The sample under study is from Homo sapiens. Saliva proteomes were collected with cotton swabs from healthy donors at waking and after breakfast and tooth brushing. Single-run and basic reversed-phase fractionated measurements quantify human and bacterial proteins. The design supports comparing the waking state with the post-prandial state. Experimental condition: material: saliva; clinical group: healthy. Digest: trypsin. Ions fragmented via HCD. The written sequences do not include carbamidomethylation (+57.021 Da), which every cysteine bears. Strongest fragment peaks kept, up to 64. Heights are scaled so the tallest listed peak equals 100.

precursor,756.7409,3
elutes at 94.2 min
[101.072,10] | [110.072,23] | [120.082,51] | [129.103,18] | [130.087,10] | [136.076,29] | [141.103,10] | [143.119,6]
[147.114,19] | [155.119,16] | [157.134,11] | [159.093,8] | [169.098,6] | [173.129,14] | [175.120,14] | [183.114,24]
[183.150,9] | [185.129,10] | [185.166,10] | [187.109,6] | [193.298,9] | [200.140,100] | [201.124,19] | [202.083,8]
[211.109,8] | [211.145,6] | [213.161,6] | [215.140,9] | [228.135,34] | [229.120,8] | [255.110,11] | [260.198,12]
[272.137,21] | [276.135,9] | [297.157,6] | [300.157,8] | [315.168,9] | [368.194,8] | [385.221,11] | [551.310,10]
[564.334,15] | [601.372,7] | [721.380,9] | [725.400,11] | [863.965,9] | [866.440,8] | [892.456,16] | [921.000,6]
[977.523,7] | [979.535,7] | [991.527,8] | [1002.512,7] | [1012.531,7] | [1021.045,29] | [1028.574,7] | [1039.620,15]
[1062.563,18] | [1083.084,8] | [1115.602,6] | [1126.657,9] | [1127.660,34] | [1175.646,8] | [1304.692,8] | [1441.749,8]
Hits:
1. NLSNLTLAHEIAVNENFQLK (confident)
Chemical formula: C100H162N28O32 | Calculated monoisotopic mass: 2267.1910 Da | Mass error: +4.3 ppm | Share of listed intensity explained: 60% | Bonds covered: 11 of 19 | From protein: T-complex protein 11-like protein 2 (TCP11L2, Q8N4U5) | Organism: Homo sapiens | Neutral mass: 2267.201 Da | Order taken from the database: N1-L2, N4-L5, T6-A8, N14-Q18
Fragment assignments:
147.11,y1
260.20,y2
892.46,y7
991.53,y8
1062.56,y9
1175.65,y10
1304.69,y11
1441.75,y12
721.38,y12^2+
863.97,y15^2+
977.52,y17^2+
1021.05,y18^2+
228.14,b2
315.17,b3
129.10,y1-H2O
130.09,y1-NH3
1012.53,y18-NH3^2+
211.11,b2-NH3
297.16,b3-H2O
200.14,a2
157.13,internal LA-CO
173.13,internal LS-CO
183.11,internal LS-H2O
185.13,internal LA
201.12,internal LS
202.08,internal SN
215.14,internal LT
276.14,internal FQ
101.07,Imm-Q
110.07,Imm-H
120.08,Imm-F